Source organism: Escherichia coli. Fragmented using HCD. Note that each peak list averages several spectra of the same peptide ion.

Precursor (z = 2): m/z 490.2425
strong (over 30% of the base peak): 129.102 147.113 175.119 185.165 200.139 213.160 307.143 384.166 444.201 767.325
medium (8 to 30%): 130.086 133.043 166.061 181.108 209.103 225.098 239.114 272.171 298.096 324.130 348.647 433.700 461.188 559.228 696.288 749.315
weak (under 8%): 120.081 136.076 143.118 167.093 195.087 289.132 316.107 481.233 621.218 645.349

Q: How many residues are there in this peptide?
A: A total of 8 residues.

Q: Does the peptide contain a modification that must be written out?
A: Yes. To be listed: carbamidomethylation on C7.

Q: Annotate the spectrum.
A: a2 = 185.165; y6 = 767.325; y1-H2O = 129.102; b2 = 213.160; y3 = 444.201; y6^2 = 384.166; y2 = 307.143; y1 = 147.113; y5^2 = 348.647; y1-NH3 = 130.086; y4 = 559.228; internal-AH = 209.103; y5 = 696.288; internal-HC[+57.0215] = 298.096; y7^2 = 433.700; internal-AHD = 324.130; internal-AHDH = 461.188; y6-H2O = 749.315; immonium C(cam) = 133.043; internal-AH-CO = 181.108; y2-H2O = 289.132; precursor-H2O^2 = 481.233

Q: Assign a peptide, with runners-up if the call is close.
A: LVAHDHC[+57.0215]K [confident, 99%]